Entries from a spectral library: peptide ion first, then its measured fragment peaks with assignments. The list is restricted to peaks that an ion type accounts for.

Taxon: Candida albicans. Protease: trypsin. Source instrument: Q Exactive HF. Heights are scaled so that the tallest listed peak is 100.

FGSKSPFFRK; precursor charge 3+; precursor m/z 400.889
120.081 100 imm(F)
129.102 64 y1-H2O
147.113 8 y1
177.102 6 a2
205.097 5 b2
216.134 10 internal-SK
255.145 5 internal-GSK-H2O
273.155 5 internal-GSK
347.705 9 y5^2
360.188 7 internal-GSKS
450.281 15 y3
507.255 5 b5
518.290 6 y9-H2O^2
527.295 37 y9^2
597.351 10 y4
694.402 44 y5
781.434 32 y6
P(correct): 99%

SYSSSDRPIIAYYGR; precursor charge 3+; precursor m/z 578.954
136.075 16 imm(Y)
175.119 6 y1
223.107 60 a2
251.102 29 b2
554.815 7 y9^2
558.266 3 y4
612.327 3 y10^2
629.302 7 y5
655.844 8 y11^2
699.360 15 y12^2
733.869 5 y13-H2O^2
742.875 100 y13^2
952.520 6 y8
P(correct): 99%

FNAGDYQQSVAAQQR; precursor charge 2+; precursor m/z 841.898
120.081 42 imm(F)
136.075 25 imm(Y)
175.119 26 y1
262.118 55 b2
431.235 26 y3
502.272 57 y4
573.309 100 y5
672.378 38 y6
759.409 85 y7
887.467 90 y8
1015.523 50 y9
1178.585 48 y10
1350.629 46 y12
P(correct): 99%

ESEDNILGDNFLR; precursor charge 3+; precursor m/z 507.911
120.081 4 imm(F)
175.118 10 y1
199.071 6 b2-H2O
230.077 6 internal-DN
288.202 6 y2
328.113 5 b3-H2O
341.108 6 internal-EDN-H2O
359.119 4 internal-EDN
435.270 5 y3
443.139 7 b4-H2O
532.284 3 y4-NH3
549.313 28 y4
557.182 9 b5-H2O
575.192 14 b5
660.282 4 a6
664.339 11 y5
670.265 14 b6-H2O
688.276 10 b6
704.334 7 y6-NH3
721.360 100 y6
834.444 29 y7
P(correct): 99%

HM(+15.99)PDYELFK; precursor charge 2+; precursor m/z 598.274
120.081 17 imm(F)
129.102 28 y1-H2O
130.086 12 y1-NH3
136.076 9 imm(Y)
147.113 27 y1
221.103 44 b2-CH4SO
285.101 60 b2
294.181 22 y2
376.150 5 internal-PDY
407.264 11 y3
497.748 5 y8-CH4SO^2
505.193 17 internal-PDYE
529.746 6 y8^2
566.276 50 precursor-CH4SO^2
618.275 14 internal-PDYEL
699.370 17 y5
765.344 6 internal-PDYELF
789.287 17 b6
838.371 14 b7-CH4SO
902.368 15 b7
911.448 100 y7
994.486 12 y8-CH4SO
1058.484 12 y8
P(correct): 99%